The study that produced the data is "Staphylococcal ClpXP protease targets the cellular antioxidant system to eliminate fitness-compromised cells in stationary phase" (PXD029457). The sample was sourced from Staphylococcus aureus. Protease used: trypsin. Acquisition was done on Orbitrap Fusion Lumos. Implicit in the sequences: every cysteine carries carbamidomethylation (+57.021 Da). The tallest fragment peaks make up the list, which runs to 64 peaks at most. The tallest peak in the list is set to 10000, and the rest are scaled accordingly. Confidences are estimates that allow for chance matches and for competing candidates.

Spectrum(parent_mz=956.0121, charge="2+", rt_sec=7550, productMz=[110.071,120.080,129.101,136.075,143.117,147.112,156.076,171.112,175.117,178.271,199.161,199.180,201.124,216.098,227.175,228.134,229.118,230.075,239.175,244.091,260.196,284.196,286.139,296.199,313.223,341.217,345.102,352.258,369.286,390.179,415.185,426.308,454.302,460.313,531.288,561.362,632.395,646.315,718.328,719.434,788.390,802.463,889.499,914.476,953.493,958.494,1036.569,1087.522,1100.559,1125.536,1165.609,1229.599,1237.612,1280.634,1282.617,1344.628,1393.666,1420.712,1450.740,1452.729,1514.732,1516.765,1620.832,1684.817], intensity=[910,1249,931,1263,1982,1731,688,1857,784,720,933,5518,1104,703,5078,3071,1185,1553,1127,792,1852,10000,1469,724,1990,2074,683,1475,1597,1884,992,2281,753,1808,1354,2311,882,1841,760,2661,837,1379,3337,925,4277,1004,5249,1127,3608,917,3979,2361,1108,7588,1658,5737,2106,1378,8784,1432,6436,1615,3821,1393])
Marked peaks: 147.112 [y(1)+], 260.196 [y(2)+], 460.313 [y(4)+], 561.362 [y(5)+], 632.395 [y(6)+], 719.434 [y(7)+], 953.493 [y(9)+], 1100.559 [y(10)+], 1229.599 [y(11)+], 1344.628 [y(12)+], 1514.732 [y(14)+], 227.175 [b(2)+], 284.196 [b(3)+], 454.302 [b(5)+], 129.101 [y(1)-H2O+], 802.463 [y(8)-CH4SO+], 889.499 [y(9)-CH4SO+], 1036.569 [y(10)-CH4SO+], 1165.609 [y(11)-CH4SO+], 1280.634 [y(12)-CH4SO+], 1450.740 [y(14)-CH4SO+], 1620.832 [y(16)-CH4SO+], 199.180 [a(2)+], 426.308 [a(5)+], 228.134 [int(GLG)], 286.139 [int(GLD)], 341.217 [int(LGLG)], 120.080 [imm(F)]
Likeliest peptide: LLGLGLDEFSM[+15.9949]SATSILK (confidence 0.99)
Modifications: oxidation on M11
Elemental formula: C85H143N19O28S
Theoretical neutral mass: 1910.0071 Da
Precursor error: +1.3 ppm
Intensity explained: 69%
Backbone bonds with an ion: 14 of 17
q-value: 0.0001
Neutral mass: 1910.010 Da
Cleavage: one end was not made by the enzyme
Residues the ladder does not order: S10-M11, S15-I16